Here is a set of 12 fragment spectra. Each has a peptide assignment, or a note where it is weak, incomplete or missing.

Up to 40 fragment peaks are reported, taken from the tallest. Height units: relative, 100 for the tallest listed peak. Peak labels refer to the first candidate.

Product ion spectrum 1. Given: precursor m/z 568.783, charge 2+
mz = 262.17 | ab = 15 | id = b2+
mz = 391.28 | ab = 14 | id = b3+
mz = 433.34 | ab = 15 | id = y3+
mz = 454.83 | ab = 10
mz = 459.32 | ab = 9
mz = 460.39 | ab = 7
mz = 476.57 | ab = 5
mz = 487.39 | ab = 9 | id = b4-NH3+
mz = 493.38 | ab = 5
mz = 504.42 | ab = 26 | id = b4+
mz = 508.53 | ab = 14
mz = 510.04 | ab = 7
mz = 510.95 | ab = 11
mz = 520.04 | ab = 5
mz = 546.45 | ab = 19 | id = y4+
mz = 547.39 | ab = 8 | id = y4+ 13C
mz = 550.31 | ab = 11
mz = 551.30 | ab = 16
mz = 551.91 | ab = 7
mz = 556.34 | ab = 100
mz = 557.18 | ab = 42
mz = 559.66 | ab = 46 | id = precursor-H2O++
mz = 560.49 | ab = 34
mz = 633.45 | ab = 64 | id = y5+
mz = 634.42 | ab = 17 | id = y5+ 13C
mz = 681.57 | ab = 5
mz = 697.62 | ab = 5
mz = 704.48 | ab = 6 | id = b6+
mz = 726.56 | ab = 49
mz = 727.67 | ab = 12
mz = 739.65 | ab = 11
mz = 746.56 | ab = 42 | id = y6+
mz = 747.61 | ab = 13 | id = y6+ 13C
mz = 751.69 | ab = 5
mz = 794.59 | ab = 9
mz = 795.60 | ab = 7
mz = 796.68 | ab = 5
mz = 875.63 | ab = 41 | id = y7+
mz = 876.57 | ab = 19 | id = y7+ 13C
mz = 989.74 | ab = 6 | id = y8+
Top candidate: FNELSLEER (good, 95%)
Formula: C49H77N13O18
Theoretical neutral mass: 1135.5510 Da
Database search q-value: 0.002

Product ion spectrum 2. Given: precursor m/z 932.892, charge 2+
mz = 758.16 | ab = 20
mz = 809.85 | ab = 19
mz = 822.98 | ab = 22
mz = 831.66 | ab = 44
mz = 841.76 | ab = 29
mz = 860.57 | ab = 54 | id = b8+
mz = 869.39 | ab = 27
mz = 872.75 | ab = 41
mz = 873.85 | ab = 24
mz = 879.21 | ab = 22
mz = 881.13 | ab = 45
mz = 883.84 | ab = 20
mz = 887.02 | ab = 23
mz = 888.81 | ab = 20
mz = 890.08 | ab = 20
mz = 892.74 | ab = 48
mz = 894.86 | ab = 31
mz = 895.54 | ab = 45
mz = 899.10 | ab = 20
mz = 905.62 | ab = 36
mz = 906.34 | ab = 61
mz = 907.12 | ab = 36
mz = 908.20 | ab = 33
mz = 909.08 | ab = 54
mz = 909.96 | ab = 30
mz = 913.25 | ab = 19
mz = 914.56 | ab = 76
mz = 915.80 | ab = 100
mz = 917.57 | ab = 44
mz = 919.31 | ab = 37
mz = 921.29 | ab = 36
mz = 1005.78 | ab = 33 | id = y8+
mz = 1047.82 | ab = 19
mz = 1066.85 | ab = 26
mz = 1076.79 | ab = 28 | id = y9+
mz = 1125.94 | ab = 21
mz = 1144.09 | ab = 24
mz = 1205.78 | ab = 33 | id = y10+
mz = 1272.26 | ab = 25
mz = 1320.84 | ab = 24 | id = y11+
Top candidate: SDDLNDEADEDETQIR (tentative, 50%)

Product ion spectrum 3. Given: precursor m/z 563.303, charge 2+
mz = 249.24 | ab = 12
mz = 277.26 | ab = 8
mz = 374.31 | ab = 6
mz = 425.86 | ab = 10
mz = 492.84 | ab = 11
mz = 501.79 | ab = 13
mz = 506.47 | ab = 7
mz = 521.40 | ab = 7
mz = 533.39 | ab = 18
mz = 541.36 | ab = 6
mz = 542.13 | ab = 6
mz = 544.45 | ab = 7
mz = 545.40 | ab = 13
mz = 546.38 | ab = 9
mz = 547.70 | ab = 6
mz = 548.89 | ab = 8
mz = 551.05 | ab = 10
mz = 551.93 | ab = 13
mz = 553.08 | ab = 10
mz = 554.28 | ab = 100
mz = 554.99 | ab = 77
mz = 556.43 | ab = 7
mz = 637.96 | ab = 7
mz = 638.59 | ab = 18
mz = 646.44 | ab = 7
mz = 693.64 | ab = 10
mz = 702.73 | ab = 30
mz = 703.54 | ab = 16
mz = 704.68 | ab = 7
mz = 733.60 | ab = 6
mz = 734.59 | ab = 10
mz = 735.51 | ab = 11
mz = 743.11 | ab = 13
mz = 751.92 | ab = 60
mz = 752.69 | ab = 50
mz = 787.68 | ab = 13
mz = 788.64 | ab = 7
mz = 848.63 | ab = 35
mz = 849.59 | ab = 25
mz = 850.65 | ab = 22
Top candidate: none found

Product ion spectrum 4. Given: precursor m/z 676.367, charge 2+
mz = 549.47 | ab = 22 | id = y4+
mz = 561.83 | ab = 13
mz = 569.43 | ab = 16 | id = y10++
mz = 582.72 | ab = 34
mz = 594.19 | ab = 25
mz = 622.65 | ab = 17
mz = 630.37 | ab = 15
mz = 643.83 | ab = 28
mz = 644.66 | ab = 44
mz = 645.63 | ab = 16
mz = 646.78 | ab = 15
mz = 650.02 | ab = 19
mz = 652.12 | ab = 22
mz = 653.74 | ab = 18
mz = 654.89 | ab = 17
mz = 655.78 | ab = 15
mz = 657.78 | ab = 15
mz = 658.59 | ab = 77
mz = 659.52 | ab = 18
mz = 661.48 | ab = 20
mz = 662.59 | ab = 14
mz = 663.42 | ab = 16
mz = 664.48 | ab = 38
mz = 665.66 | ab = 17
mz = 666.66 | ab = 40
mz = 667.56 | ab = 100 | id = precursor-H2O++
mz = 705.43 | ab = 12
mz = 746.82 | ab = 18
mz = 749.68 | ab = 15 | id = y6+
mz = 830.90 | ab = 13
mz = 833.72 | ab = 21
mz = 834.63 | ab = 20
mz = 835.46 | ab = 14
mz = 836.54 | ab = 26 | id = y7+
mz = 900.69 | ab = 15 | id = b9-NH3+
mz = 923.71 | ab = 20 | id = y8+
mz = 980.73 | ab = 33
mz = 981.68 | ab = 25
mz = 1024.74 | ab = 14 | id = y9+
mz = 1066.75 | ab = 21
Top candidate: ITLTSSSINM(+15.99)LR (good, 85%)
Formula: C56H102N16O20S
Theoretical neutral mass: 1350.7177 Da
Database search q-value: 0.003

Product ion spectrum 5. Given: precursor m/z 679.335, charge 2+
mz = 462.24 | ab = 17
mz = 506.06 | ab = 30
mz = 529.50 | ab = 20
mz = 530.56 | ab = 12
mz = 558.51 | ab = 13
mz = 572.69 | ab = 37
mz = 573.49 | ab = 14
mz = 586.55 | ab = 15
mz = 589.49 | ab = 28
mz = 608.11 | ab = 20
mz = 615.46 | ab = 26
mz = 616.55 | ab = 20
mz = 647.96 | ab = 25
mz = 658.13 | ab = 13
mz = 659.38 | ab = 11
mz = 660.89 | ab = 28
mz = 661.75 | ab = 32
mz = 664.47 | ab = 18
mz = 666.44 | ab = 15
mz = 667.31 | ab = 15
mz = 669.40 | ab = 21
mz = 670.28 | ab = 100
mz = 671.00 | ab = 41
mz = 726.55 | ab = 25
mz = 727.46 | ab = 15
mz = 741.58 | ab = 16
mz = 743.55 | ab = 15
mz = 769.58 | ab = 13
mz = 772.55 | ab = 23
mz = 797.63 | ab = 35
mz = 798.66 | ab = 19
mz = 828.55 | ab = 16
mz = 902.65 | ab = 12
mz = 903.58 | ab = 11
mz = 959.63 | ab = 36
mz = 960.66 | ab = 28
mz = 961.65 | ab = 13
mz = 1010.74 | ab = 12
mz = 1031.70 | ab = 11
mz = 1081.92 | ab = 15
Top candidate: none found

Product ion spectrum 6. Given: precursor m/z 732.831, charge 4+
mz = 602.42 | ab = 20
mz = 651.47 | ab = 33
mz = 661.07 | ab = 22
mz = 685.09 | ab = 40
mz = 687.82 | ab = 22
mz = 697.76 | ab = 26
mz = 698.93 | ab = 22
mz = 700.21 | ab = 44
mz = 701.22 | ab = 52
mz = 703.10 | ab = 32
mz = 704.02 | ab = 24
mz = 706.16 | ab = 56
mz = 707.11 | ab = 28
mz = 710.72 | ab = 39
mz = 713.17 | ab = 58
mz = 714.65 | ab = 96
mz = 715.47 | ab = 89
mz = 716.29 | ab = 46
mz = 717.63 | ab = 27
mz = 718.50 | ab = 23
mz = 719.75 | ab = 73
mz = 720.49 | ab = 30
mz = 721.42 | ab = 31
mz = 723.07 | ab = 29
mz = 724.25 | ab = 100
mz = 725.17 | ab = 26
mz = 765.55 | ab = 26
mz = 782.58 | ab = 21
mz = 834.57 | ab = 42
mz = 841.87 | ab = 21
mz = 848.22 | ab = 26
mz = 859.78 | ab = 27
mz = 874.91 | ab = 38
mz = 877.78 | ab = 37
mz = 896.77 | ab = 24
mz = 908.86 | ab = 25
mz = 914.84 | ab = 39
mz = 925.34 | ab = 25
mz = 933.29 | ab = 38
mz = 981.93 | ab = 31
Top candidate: no peptide assigned

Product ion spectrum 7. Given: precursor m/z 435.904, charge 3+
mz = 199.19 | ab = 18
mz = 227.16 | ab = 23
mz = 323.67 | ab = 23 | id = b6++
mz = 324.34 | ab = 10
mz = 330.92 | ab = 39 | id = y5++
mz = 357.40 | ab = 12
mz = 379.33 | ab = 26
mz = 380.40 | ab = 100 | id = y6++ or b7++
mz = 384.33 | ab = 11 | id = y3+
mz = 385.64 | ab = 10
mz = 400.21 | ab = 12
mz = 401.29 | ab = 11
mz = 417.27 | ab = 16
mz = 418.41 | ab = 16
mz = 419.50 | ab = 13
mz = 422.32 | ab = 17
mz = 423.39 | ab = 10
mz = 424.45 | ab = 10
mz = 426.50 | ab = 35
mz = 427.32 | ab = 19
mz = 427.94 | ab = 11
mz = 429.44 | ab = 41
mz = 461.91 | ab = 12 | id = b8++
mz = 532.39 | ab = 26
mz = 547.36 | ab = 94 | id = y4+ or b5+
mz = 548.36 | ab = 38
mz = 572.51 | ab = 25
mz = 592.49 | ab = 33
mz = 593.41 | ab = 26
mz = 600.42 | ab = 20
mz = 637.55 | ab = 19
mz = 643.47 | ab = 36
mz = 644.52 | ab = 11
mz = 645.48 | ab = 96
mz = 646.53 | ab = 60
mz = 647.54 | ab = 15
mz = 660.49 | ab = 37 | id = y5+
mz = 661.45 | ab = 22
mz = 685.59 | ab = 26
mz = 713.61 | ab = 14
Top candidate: NHVPVVLYDLH (speculative, 30%)

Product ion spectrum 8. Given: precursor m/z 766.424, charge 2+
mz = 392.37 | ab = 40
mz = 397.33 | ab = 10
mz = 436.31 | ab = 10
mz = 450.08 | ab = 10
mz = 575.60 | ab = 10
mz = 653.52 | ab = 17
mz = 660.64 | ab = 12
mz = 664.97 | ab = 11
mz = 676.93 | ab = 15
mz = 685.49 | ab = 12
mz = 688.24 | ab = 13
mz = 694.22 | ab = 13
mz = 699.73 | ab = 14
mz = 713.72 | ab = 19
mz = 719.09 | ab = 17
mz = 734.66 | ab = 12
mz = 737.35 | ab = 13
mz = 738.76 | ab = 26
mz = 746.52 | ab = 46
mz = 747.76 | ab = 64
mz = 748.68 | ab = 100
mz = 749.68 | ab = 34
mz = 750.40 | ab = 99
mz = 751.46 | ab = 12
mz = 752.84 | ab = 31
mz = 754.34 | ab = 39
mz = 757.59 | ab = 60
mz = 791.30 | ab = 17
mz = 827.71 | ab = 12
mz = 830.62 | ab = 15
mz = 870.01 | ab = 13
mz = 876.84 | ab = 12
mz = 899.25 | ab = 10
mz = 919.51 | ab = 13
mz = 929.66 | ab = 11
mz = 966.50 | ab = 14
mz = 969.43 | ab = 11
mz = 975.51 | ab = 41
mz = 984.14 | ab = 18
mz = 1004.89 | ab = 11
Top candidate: not identified

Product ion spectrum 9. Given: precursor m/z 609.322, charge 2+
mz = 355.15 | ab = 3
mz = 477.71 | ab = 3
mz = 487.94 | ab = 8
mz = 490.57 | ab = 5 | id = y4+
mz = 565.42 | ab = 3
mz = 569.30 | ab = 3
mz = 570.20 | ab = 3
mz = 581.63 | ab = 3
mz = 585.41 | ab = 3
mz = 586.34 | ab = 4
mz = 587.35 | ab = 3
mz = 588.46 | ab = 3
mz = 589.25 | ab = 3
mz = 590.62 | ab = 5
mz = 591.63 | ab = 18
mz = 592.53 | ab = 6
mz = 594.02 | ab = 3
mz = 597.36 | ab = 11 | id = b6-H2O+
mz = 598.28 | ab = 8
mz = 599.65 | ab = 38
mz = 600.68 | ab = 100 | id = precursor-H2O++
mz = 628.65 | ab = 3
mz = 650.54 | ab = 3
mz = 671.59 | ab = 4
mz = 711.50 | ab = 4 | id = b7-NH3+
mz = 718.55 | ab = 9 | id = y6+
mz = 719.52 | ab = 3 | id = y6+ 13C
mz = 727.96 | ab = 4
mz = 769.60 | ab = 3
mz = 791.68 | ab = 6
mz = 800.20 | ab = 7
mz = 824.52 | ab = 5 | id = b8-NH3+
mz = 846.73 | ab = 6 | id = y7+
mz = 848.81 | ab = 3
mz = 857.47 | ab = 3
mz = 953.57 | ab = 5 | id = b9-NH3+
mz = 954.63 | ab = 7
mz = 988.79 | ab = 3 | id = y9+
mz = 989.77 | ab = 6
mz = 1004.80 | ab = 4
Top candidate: QTAAQDLLETK (fair, 65%)

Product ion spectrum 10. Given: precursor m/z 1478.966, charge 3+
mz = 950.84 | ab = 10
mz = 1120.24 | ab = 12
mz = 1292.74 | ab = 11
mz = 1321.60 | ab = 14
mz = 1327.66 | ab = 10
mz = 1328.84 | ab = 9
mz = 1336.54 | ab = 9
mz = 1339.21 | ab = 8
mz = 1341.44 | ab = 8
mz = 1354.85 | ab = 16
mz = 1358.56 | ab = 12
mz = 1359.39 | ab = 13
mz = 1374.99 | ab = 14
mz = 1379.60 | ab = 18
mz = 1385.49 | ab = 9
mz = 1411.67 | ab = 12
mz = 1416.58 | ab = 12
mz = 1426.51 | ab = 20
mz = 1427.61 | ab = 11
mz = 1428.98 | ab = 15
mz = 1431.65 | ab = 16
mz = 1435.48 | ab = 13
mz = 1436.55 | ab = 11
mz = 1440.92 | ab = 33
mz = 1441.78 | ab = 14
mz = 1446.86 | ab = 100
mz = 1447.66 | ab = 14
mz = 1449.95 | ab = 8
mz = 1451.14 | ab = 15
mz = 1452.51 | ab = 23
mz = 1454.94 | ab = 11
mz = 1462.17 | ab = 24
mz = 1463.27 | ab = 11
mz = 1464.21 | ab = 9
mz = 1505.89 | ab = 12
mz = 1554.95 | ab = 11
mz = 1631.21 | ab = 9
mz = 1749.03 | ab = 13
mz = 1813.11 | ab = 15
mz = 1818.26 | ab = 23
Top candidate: no peptide assigned

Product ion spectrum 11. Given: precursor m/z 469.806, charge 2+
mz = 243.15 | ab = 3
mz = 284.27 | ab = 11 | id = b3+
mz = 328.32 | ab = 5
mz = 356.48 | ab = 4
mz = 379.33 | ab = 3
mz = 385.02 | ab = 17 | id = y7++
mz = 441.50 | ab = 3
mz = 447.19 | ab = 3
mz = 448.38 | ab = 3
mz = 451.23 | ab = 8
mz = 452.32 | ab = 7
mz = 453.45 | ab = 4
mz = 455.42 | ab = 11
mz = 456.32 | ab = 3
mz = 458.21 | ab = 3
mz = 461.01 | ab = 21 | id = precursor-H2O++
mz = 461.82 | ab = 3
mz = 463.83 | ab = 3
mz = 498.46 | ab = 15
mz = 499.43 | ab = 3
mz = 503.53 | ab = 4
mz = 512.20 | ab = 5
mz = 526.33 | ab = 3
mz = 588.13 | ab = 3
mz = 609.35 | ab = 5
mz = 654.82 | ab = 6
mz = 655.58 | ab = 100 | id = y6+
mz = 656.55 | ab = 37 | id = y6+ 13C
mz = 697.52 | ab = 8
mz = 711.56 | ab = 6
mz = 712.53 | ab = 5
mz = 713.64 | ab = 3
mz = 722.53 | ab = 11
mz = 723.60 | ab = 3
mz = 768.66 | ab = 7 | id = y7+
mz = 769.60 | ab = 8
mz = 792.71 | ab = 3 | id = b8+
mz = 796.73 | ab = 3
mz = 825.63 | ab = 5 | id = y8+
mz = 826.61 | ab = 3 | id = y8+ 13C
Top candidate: LGIPNILAK (tentative, 40%)

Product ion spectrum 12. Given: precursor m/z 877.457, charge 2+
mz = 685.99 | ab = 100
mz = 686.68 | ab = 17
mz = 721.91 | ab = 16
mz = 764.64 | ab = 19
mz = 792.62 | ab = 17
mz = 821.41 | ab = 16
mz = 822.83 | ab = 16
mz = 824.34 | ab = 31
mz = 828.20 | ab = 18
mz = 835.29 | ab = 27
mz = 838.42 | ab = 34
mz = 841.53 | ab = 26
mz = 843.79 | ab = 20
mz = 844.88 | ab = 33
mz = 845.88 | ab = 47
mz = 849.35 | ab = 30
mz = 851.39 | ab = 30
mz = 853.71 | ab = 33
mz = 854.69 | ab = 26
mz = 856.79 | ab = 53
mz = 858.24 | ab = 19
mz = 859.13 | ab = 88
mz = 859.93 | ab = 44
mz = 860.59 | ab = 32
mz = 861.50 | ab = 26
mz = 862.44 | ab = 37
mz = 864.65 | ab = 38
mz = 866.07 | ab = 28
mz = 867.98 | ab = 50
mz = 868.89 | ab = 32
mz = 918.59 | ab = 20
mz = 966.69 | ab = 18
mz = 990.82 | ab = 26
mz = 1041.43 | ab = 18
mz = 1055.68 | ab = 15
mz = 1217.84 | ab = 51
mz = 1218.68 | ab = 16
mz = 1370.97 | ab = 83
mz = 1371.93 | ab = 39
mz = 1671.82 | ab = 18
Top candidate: not identified

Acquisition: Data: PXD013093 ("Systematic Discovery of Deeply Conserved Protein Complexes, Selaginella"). The sample was sourced from Selaginella moellendorffii. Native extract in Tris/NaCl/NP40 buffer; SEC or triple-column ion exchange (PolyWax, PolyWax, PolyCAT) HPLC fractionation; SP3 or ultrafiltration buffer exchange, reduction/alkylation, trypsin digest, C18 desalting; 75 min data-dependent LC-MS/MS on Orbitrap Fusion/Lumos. For digestion, trypsin was used. The data come from Orbitrap Fusion Lumos. Fragments were measured at unit resolution, so match them within 0.5 m/z.